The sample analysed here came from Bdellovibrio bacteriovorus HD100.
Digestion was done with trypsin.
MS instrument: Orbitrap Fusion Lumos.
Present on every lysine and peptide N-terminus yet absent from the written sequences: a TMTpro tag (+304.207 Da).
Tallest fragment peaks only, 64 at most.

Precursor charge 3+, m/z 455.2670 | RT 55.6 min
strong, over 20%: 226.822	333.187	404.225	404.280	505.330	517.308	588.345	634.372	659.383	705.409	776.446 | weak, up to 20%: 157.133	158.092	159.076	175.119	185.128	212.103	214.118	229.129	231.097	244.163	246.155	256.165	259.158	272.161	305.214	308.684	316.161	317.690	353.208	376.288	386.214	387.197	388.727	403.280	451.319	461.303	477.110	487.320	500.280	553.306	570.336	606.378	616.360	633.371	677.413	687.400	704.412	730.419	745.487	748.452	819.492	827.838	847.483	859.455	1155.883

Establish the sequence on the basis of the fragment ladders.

The neutral mass calculated from the precursor m/z 455.2670 and charge 3+ is 1362.779 Da.

y ladder from the C-terminus, baseline water + proton = 19.018:
y1 175.119: +156.101 = R
y2 246.155: +71.036 = A
y3 333.187: +87.032 = S
y4 404.225: +71.038 = A
y5 517.308: +113.083 = L/I
y6 588.345: +71.037 = A
y7 659.383: +71.038 = A
y8 730.419: +71.036 = A
y9 859.455: +129.036 = E
Gap between the last y ion and the whole peptide (MH+): 504.33 = perhaps L/I + S, or T + V, after taking off the terminal +304.21 (order unknown)

From a start of one proton (1.007), the b ions read from the N-terminal end:
b1 404.280: +403.273 = V with the terminal +304.21
b2 505.330: +101.050 = T
b3 634.372: +129.042 = E
b4 705.409: +71.037 = A
b5 776.446: +71.037 = A
b6 847.483: +71.037 = A

For the matched peptide, VTEAAALASAR, the calculated mass is 1362.779 Da. Note that the steps do not separate L from I.

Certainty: near certain, 99%
Marked peaks: 157.133 internal AL-28; 158.092 y1-17; 159.076 internal AS; 175.119 y1; 185.128 internal AL; 214.118 internal AAA; 229.129 y2-17; 231.097 internal TE; 246.155 y2; 256.165 internal AAL; 259.158 y5(2+); 272.161 internal LAS; 305.214 intact tag; 316.161 y3-17; 333.187 y3; 376.288 a1; 386.214 y4-18; 387.197 y4-17; 404.225 y4; 404.280 b1; 487.320 b2-18; 500.280 y5-17; 505.330 b2; 517.308 y5; 570.336 y6-18; 588.345 y6; 606.378 a3; 616.360 b3-18; 634.372 b3; 659.383 y7; 677.413 a4; 687.400 b4-18; 705.409 b4; 730.419 y8; 748.452 a5; 776.446 b5; 819.492 a6; 847.483 b6; 859.455 y9